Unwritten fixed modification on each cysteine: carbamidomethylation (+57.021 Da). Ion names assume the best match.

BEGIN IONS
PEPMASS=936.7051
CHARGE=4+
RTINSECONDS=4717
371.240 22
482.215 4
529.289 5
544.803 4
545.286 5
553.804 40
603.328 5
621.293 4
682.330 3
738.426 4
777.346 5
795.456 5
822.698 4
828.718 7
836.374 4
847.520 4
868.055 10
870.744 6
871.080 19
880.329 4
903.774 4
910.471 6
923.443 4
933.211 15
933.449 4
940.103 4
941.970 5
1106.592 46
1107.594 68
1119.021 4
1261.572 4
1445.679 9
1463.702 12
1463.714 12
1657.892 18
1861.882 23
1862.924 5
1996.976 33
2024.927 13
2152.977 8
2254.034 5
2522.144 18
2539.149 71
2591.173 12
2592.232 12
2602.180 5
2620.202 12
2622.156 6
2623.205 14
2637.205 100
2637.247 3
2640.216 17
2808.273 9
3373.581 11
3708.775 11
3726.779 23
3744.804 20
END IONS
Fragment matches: y3 = 371.240, y7 = 738.426, y8 = 795.456, y9 = 910.471, y11 = 1106.592, y11²⁺ = 553.804, y12²⁺ = 603.328, y19²⁺ = 941.970, y28³⁺ = 940.103, b15 = 1463.702, b18 = 1861.882, b19 = 2024.927, b21 = 2152.977, b22 = 2254.034, b25 = 2539.149, b34 = 3373.581, y11-H2O²⁺ = 544.803, y11-NH3²⁺ = 545.286, y19-NH3²⁺ = 933.449, y26-H2O = 2592.232, b15-H2O = 1445.679, b22-NH3²⁺ = 1119.021, b25-NH3 = 2522.144, b25-NH3²⁺ = 1261.572, b26-H2O = 2620.202
Proposed peptide: QAVADALWAAHNGGTPWDYGATNNGVPVDGPNGVPVR
Chance of being right: 90%
Modified residues: none; Molecular formula: C165H243N49O52; Calculated mass: 3742.7877 Da; Mass error: +1.0 ppm; Cleavages seen: 12 of 36; Source protein: Baseplate protein J-like barrel domain-containing protein (A0A6M4B7M4); Location: 257-293; Residues whose order the peaks leave open: Q1-A9, A10-T15, P16-D18, G20-A21, N23-G25, P27-V28, P31-V34, P35-R37

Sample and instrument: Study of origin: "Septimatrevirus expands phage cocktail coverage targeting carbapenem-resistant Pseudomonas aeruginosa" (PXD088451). Protease used: trypsin. Note that the instrument was timsTOF HT.